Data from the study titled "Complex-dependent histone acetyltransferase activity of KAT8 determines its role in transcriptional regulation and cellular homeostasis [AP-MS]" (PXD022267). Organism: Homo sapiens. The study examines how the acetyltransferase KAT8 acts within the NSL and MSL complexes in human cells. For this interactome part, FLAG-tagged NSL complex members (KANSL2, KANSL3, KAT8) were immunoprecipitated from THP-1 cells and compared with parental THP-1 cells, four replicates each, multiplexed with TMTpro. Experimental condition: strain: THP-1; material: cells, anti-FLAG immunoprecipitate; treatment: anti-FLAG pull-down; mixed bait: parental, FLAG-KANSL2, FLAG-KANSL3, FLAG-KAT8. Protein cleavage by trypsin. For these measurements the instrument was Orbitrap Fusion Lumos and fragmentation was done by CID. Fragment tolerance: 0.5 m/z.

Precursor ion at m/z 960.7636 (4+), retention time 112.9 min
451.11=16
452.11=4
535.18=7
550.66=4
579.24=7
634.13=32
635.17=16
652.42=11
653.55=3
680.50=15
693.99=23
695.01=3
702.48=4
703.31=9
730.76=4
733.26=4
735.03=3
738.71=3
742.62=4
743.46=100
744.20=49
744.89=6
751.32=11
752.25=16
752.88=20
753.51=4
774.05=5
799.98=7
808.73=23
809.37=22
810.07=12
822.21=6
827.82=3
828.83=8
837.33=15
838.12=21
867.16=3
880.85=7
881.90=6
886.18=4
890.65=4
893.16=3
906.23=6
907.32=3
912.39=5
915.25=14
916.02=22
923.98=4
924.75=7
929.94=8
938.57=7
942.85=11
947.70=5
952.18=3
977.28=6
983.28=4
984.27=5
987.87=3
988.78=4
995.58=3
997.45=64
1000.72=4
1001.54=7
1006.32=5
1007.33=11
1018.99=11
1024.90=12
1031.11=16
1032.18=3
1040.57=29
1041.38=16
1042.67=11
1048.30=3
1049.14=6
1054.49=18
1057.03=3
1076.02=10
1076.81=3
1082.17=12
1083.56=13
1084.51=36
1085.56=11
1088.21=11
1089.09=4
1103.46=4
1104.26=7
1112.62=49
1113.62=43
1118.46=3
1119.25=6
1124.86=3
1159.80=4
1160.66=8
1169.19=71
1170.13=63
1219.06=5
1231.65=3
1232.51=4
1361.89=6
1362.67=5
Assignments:
y_1 +K(tmtpro): 451.11
y_2 +Q: 579.24
y_3 +T: 680.50
y_4 +A: 751.32
y_5 +A: 822.21
y_18++: 997.45
y_19++ +S: 1040.57
y_20++ +S: 1084.51
y_21++ +G: 1112.62
y_22++ +I: 1169.19
b_2 +(tmtpro)-MV: 535.18
b_3 +V: 634.13
b_8: 1118.46
b_10++ +QG: 652.42
y_4-H2O: 733.26
y_1 13C: 452.11
b_3 13C: 635.17
Proposed peptide: (tmtpro)-MVVPTQSAQGTVIGSSPQMSGMAALAAAAAATQK(tmtpro) [90%]
Theoretical neutral mass: 3839.0240 Da
Mass error: +0.3 ppm
Matched intensity: 30%
Bonds covered: 14 of 33
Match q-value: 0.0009
Protein match: Host cell factor 1 (HCFC1, P51610)
Organism: Homo sapiens
Precursor neutral mass: 3839.025 Da
Order not shown by the fragments: M1-V2, P4-A8, Q9-G10, T11-V12, P17-A29